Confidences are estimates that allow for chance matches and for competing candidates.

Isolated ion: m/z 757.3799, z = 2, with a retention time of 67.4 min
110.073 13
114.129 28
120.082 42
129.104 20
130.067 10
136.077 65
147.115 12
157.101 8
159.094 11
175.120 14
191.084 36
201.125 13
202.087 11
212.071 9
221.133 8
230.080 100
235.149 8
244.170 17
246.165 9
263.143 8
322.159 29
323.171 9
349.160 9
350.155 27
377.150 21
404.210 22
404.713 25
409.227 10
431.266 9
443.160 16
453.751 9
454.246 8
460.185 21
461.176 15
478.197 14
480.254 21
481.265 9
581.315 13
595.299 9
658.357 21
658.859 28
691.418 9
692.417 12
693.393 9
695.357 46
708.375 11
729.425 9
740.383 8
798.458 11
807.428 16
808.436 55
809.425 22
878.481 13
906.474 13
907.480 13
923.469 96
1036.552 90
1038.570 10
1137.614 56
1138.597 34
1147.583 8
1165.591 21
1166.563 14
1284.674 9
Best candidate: DNFTLDINTAYAR (prob. 99%)
PTMs: none | Formula: C66H100N18O23 | Error: +16.1 ppm | Cleavages seen: 10 of 12 | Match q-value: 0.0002
Ion assignments: 120.082 -> immonium F; 136.077 -> immonium Y; 175.120 -> y1; 202.087 -> a2; 212.071 -> b2-H2O; 230.080 -> b2; 349.160 -> a3; 377.150 -> b3; 409.227 -> y3; 460.185 -> b4-H2O; 461.176 -> b4-NH3; 478.197 -> b4; 480.254 -> y4; 581.315 -> y5; 695.357 -> y6; 808.436 -> y7; 923.469 -> y8; 1036.552 -> y9; 1137.614 -> y10; 1284.674 -> y11

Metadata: The analysed material came from Homo sapiens. Recorded for this sample: strain: HK-2; material: cells; treatment: sodium oxalate. Cleaved with trypsin. Peptides were fragmented with HCD and the spectra were recorded on Q Exactive.